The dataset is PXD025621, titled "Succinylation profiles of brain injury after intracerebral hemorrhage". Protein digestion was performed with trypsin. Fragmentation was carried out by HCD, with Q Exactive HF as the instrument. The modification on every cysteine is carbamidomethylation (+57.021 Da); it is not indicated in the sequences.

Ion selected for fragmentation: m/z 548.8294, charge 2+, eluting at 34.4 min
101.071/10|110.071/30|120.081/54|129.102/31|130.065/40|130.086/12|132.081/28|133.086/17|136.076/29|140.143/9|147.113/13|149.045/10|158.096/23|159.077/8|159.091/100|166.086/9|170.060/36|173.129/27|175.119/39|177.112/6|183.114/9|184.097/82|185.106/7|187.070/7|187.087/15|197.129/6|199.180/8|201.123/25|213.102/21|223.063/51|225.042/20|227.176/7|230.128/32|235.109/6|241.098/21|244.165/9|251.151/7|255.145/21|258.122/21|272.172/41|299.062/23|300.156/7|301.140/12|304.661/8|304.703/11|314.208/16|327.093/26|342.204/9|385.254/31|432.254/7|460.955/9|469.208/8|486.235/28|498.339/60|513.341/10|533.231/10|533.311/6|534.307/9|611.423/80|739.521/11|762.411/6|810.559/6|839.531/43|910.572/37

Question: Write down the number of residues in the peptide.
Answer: It contains 8 residues.

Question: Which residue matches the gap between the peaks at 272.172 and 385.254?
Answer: Gap: 113.082 | Match: leucine or isoleucine (L/I) | Residue mass: 113.084

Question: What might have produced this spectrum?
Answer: WAK[Succinyl]IILPR
Match confidence: 0.99

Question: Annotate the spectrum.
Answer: 159.091 is immonium W; 175.119 is y1; 230.128 is a2; 255.145 is y2-NH3; 258.122 is b2; 272.172 is y2; 385.254 is y3; 469.208 is b3-NH3; 486.235 is b3; 498.339 is y4; 611.423 is y5; 839.531 is y6; 910.572 is y7

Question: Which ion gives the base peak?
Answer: The ion immonium W gives the peak at m/z 159.091; it corresponds to the immonium ion of tryptophan.